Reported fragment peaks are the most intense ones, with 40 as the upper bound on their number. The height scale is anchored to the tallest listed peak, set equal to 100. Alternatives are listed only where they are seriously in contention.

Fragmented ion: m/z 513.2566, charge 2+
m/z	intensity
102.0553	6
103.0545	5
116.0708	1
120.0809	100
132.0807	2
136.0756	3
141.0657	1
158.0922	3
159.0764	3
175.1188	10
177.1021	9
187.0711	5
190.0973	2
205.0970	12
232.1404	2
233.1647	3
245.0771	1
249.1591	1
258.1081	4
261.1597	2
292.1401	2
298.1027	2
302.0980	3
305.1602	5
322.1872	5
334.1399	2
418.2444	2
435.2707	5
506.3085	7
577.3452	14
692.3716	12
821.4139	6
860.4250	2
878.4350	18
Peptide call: FGEDAALFR 0.99
Molecular formula: C47H68N12O14
Calculated mass: 1024.4978 Da
Precursor mass error: +0.8 ppm
Bond coverage: 8 of 8
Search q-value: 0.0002
Source protein: ATP synthase subunit delta (atpH, Q31RF2)
Organism: Synechococcus elongatus
Peak assignments: 102.0553 (imm(E)), 120.0809 (imm(F)), 158.0922 (y1-NH3), 159.0764 (internal GE-CO), 175.1188 (y1), 177.1021 (a2), 187.0711 (internal GE), 205.0970 (b2), 233.1647 (internal LF-CO), 245.0771 (internal ED), 258.1081 (internal DAA), 261.1597 (internal LF), 302.0980 (internal GED), 305.1602 (y2-NH3), 322.1872 (y2), 334.1399 (b3), 418.2444 (y3-NH3), 435.2707 (y3), 506.3085 (y4), 577.3452 (y5), 692.3716 (y6), 821.4139 (y7), 860.4250 (y8-H2O), 878.4350 (y8)

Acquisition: Taxon: Synechococcus elongatus PCC 7942 = FACHB-805. Conditions of this sample: strain: PCC 7942; material: isolated thylakoid membranes; genotype: wild type; medium: BG11; treatment: growth light (40 µmol photons m-2 s-1); time: 14 days. enzyme=trypsin. MS/MS acquired on Q Exactive.